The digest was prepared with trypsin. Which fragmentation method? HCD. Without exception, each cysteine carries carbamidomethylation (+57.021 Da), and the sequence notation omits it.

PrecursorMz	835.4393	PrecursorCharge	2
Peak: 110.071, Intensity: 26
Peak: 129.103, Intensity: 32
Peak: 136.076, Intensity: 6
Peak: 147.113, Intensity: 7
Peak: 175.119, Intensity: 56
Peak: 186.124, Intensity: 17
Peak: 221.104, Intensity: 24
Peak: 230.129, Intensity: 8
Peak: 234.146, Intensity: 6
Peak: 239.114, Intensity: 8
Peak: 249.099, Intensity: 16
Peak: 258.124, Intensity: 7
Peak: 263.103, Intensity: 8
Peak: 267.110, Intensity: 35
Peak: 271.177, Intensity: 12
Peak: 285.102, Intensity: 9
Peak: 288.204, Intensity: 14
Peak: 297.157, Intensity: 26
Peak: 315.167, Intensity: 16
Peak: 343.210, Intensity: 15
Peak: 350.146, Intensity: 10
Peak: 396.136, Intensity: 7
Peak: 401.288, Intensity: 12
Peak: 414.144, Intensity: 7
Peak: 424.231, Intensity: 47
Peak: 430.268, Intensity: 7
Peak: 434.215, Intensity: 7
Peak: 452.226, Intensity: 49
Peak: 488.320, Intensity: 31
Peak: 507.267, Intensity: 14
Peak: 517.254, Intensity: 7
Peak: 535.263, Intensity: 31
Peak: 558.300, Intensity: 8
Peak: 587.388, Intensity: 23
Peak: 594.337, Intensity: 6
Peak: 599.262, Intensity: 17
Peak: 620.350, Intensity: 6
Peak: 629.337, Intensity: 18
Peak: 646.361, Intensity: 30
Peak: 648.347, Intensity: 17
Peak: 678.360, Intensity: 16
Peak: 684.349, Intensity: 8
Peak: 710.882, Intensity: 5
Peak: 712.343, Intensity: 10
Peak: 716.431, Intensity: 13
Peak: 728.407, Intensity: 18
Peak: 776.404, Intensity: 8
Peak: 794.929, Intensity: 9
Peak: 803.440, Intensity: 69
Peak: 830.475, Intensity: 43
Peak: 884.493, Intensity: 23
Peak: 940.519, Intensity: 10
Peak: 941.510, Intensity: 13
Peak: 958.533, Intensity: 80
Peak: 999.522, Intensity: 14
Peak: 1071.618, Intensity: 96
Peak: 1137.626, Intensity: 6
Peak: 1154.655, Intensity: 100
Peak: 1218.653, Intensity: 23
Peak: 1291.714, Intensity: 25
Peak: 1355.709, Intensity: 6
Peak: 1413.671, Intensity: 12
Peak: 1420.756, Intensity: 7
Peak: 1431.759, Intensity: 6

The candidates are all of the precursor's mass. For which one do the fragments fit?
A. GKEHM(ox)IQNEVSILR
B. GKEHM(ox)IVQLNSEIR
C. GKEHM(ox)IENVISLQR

A

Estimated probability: 99%
Peak assignments: 1154.655: y(10)-CH4SO | 1071.618: y(9) | 958.533: y(8) | 803.440: parent-CH4SO++ | 175.119: y(1) | 452.226: b(4) | 424.231: a(4) | 830.475: y(7) | 267.110: EH internal | 535.263: b(5)-CH4SO | 488.320: y(4) | 646.361: y(11)-CH4SO++ | 110.071: imm(H) | 297.157: b(3)-H2O | 1291.714: y(11)-CH4SO | 1218.653: y(10) | 587.388: y(5) | 186.124: b(2) | 648.347: b(6)-CH4SO | 599.262: b(5) | 249.099: EH-H2O internal | 315.167: b(3) | 678.360: y(11)++ | 288.204: y(2) | 941.510: y(8)-NH3 | 716.431: y(6) | 401.288: y(3) | 271.177: y(2)-NH3 | 940.519: y(8)-H2O | 712.343: b(6) | 285.102: HM(ox) internal | 239.114: EH-CO internal | 684.349: a(6) | 776.404: b(7)-CH4SO | 1420.756: y(12)-CH4SO | 414.144: EHM(ox) internal | 434.215: b(4)-H2O | 396.136: EHM(ox)-H2O internal | 1431.759: b(13)-CH4SO | 1355.709: y(11)